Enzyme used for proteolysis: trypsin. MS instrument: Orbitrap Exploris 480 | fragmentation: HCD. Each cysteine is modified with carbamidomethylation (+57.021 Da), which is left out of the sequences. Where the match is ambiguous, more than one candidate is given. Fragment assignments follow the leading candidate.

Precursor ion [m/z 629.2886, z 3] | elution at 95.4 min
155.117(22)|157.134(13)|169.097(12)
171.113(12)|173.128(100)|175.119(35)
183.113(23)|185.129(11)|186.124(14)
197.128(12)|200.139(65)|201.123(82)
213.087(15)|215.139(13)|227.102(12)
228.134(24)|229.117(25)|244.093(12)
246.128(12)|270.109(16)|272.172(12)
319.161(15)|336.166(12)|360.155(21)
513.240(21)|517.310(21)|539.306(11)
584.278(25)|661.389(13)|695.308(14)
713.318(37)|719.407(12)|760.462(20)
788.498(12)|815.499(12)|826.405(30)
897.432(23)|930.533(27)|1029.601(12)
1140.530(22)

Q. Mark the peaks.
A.
  200.139 a2
  228.134 b2
  319.161 y3
  513.240 y5
  584.278 y6
  695.308 y7-H2O
  713.318 y7
  826.405 y8
  897.432 y9
  1140.530 y11

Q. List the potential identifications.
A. NLMNCLDQAIEAGHGDK (0.99)

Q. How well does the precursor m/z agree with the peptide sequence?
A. The calculated m/z is 629.2892, so the error is -1.0 ppm.

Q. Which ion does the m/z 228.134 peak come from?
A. m/z 228.134 is identified as b2, representing the first 2 residues (NL), charge 1+.

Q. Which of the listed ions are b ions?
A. b2.

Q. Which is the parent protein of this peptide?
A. 6-phosphogluconate dehydrogenase, NAD-binding (Rmet_4431, Q1LEY0), residues 265 to 281.